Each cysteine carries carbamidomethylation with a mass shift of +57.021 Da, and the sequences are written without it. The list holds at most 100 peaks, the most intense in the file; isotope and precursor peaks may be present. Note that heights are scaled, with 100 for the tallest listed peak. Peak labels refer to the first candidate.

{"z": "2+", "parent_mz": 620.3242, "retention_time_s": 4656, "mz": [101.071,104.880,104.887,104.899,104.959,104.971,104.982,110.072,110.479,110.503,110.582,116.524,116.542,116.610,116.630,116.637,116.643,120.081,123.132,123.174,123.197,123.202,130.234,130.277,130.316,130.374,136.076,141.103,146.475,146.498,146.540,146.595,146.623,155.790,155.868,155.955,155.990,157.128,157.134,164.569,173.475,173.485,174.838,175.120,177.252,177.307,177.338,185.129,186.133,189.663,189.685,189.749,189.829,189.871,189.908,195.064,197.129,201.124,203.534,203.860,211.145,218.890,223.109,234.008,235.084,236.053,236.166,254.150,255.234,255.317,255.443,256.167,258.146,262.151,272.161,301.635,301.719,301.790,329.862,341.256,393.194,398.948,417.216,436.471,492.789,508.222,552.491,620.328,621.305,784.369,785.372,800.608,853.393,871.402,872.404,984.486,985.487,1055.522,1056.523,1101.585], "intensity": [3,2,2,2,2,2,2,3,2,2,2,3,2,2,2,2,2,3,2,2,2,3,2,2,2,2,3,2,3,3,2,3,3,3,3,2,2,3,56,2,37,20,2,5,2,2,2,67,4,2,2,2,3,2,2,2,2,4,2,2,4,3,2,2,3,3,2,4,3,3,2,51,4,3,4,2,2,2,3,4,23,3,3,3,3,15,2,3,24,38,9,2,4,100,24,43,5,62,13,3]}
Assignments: y1 (175.12), y2 (262.15), y3 (393.19), y4 (508.22), y6 (784.37), y7 (871.40), y8 (984.49), y9 (1055.52), b2 (185.13), b3 (256.17), y7-H2O (853.39), a2 (157.13), p²⁺ (620.33), int. LS (201.12), int. ALS-H2O (254.15), int. ALS (272.16), Y immonium (136.08), b2 M+1 (186.13), y6 M+1 (785.37), y7 M+1 (872.40), y8 M+1 (985.49), y9 M+1 (1056.52)
Proposed peptide: ALALSYLDMSR [secure, 99%]
PTMs: none | Formula: C54H90N14O17S | Theoretical neutral mass: 1238.6329 Da | Mass error: +0.8 ppm | Matched intensity: 67% | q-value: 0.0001 | Protein: Arginine N-succinyltransferase, beta subunit, putative (DVU_1592, Q72BP2) | Location: 449-459 | Residues whose order the peaks leave open: A1-L2, Y6-L7

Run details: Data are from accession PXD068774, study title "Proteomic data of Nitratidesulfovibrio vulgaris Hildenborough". Sample organism: Nitratidesulfovibrio vulgaris str. Hildenborough. Sample details: strain: Hildenborough DSM 644; material: whole cell pellet; treatment: no sulfamethoxazole; dose: 0 µM; medium: hydrogen, acetate, sulfate; time: day 31, late stationary phase; extract: tryptic digest of crude extract. Digest: trypsin. Setup: Orbitrap Fusion, HCD.